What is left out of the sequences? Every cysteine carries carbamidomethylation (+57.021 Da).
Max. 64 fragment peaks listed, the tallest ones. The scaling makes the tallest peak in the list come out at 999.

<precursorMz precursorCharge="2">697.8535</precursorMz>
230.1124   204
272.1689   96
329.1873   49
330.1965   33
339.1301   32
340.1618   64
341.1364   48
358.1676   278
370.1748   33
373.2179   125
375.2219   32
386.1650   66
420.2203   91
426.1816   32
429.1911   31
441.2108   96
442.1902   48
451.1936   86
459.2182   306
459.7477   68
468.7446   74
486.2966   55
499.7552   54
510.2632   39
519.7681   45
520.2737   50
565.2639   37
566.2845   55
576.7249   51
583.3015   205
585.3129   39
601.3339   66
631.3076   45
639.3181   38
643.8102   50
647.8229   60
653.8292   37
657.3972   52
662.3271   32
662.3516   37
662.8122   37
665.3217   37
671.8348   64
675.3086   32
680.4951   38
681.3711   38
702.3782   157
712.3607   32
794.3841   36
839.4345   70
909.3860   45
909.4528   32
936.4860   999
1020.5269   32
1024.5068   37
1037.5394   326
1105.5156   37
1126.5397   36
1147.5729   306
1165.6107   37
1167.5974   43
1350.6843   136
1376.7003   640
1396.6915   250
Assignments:
ion	m/z
y8	936.4860
y9	1037.5394
b4	459.2182
y10-H2O	1147.5729
b3	358.1676
y10++	583.3015
b2	230.1124
y6	702.3782
y3	373.2179
y2	272.1689
b4-H2O	441.2108
y7++	420.2203
internal PHTD	451.1936
y8++	468.7446
y7	839.4345
y8-H2O++	459.7477
y5	601.3339
b3-H2O	340.1618
y4	486.2966
b4-NH3	442.1902
y9-H2O++	510.2632
y10	1165.6107
internal PHTDLT	665.3217
b10-H2O	1105.5156
b7	794.3841
b6-H2O	675.3086
y9-NH3	1020.5269
Call: TQQTPHTDLTPR
ID confidence: confident, 99%
Could also be: none in contention
Modifications: none | Elemental formula: C58H95N19O21 | Theoretical neutral mass: 1393.6950 Da | Error: -1.8 ppm | Intensity explained: 62% | Backbone bonds with an ion: 9 of 11 | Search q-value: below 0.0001 | Protein match: Uncharacterized protein (CCNA_03941, A0A0H3IZC6) | Protein's organism: Caulobacter vibrioides | Precursor neutral mass: 1393.692 Da | Order not shown by the fragments: T1-Q2, P11-R12

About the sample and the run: Species: Caulobacter vibrioides NA1000. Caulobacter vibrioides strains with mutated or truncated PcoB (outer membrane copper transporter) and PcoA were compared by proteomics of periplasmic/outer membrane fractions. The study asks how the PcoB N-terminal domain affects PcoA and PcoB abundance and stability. Conditions of this sample: strain: NA1000; medium: PYE. The enzyme used for digestion was trypsin. The experiment used timsTOF Pro as its mass spectrometer.